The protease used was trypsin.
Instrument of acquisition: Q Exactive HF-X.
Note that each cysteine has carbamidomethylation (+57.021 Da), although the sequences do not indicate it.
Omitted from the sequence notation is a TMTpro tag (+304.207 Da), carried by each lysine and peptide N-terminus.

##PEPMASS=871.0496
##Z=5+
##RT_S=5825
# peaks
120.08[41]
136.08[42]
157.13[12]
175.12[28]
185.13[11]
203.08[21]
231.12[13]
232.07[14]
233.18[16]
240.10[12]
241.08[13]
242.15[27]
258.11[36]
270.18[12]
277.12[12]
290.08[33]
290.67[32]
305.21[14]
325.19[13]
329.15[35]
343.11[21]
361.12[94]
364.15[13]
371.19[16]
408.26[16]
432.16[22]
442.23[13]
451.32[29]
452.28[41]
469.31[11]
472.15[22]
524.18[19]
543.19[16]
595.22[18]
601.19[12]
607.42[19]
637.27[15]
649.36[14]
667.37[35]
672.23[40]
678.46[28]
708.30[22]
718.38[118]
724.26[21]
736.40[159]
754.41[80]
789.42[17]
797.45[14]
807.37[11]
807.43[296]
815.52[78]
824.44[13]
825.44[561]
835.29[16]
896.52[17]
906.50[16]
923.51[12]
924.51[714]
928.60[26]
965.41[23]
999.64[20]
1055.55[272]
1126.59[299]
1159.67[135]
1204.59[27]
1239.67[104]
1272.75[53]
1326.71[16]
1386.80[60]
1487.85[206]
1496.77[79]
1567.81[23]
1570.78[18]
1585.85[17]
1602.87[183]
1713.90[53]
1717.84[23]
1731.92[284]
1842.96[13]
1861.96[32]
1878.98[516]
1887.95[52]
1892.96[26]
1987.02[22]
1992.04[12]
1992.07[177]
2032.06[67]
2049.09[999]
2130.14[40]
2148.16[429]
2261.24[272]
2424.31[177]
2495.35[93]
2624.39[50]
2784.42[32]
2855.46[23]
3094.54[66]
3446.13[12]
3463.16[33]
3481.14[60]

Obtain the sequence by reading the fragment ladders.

The precursor ion at m/z 871.0496 carries charge 5+, so its neutral mass is 4350.212 Da.

The y ions, taken from the C-terminus, build up from water plus a proton (19.018):
y1 175.12: +156.10 = R
y2 607.42: +432.30 = K(+304.21)
y3 678.46: +71.04 = A
y4 815.52: +137.06 = H
y5 928.60: +113.08 = L/I
y6 999.64: +71.04 = A
y7 1159.67: +160.03 = C(+57.02)
y8 1272.75: +113.08 = L/I
y9 1386.80: +114.05 = N
y10 1487.85: +101.05 = T
y11 1602.87: +115.02 = D
y12 1731.92: +129.05 = E
y13 1878.98: +147.06 = F
y14 1992.07: +113.09 = L/I
y15 2049.09: +57.02 = G
y16 2148.16: +99.07 = V
y17 2261.24: +113.08 = L/I
y18 2424.31: +163.07 = Y
y19 2495.35: +71.04 = A
y20 2624.39: +129.04 = E
y21 2784.42: +160.03 = C(+57.02)
y22 2855.46: +71.04 = A
What remains between the final y ion and the whole peptide (MH+)? 1495.76 = an open gap

The b series goes from the N-terminus, and its starting value is a proton (1.007):
b1 452.28: +451.27 = F with the terminal +304.21
b3 667.37: +215.09 = perhaps N + T, or Q + S (order unknown)
b4 754.41: +87.04 = S
b5 825.44: +71.03 = A
b6 924.51: +99.07 = V
b7 1055.55: +131.04 = M
b8 1126.59: +71.04 = A
b9 1239.67: +113.08 = L/I
b11 1496.77: +257.10 = perhaps A + W, or C(+57.02) + P, or E + Q (order unknown)
b12 1567.81: +71.04 = A

Reading, N- to C-terminus: F<215.09>SAVMAL<257.10>ACEAYLVGLFEDTNLCALHAKR (unresolved stretches are given as masses). L is written for L/I.

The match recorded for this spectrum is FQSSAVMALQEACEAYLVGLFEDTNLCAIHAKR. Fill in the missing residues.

- QS: calculated 215.091, observed 215.09
- QE: calculated 257.101, observed 257.10
Calculated mass 4350.210 Da; observed 4350.212 Da.

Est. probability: 0.99
Ion assignments:
y1	175.12
y2	607.42
y3	678.46
y4	815.52
y4²⁺	408.26
y5	928.60
y6	999.64
y7	1159.67
y8	1272.75
y9	1386.80
y10	1487.85
y11	1602.87
y12	1731.92
y13	1878.98
y14	1992.07
y15	2049.09
y16	2148.16
y17	2261.24
y18	2424.31
y19	2495.35
y20	2624.39
y21	2784.42
y22	2855.46
b1	452.28
b3	667.37
b4	754.41
b5	825.44
b6	924.51
b7	1055.55
b8	1126.59
b9	1239.67
b11	1496.77
b12	1567.81
y11-NH3	1585.85
y12-H2O	1713.90
y13-NH3	1861.96
y15-NH3	2032.06
y16-H2O	2130.14
y24-H2O	3094.54
b3-H2O	649.36
b4-H2O	736.40
b5-H2O	807.43
b6-H2O	906.50
a5	797.45
a6	896.52
internal AL-CO	157.13
internal AL	185.13
internal MA	203.08
internal VM	231.12
internal AC	232.07
internal QE-H2O	240.10
internal LQ	242.15
internal QE	258.11
internal LVG	270.18
internal FE	277.12
internal CE	290.08
internal QEA	329.15
internal EAC-H2O	343.11
internal EAC	361.12
internal EAY	364.15
internal LQE	371.19
internal ACEA	432.16
internal ALQE	442.23
internal CEAY	524.18
imm(F)	120.08
imm(Y)	136.08
tag ion	305.21